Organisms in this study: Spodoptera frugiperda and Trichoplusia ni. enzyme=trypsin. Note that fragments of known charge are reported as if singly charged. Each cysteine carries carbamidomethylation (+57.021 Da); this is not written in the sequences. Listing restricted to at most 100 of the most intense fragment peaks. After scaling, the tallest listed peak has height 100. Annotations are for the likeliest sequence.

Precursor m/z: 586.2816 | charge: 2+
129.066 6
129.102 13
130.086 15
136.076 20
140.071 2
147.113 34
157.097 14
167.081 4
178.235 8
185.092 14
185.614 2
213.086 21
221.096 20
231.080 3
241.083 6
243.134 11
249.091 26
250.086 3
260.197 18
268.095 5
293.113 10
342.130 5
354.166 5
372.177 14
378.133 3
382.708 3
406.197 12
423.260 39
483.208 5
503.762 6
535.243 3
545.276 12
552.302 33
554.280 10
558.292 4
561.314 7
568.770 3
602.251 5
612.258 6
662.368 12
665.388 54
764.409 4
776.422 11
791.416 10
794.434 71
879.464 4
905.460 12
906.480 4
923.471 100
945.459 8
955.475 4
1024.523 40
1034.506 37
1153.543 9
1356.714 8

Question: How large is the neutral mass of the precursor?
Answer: Neutral mass: 1170.549 Da; formula: (m/z − 1.00728) × 2.

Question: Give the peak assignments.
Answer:
129.102  y1-H2O
130.086  y1-NH3
136.076  Imm-Y
147.113  y1
185.092  b2-CH4SO
221.096  a2
231.080  b2-H2O
243.134  int EL
249.091  b2
260.197  y2
293.113  int EY
354.166  int EEL-H2O
372.177  int EEL
378.133  b3
406.197  int LEY
423.260  y3
503.762  y8-H2O++
535.243  int ELEY
552.302  y4
554.280  prec-CH4SO++
602.251  b5-H2O
665.388  y5
776.422  y6-H2O
794.434  y6
905.460  y7-H2O
923.471  y7
1024.523  y8

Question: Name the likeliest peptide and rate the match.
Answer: M[Oxidation]TEELEYLK, probability 0.99

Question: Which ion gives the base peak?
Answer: The m/z 923.471 peak is y7, meaning the last 7 residues (EELEYLK), charge 1+.

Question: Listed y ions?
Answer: y1, y2, y3, y4, y5, y6, y7 and y8.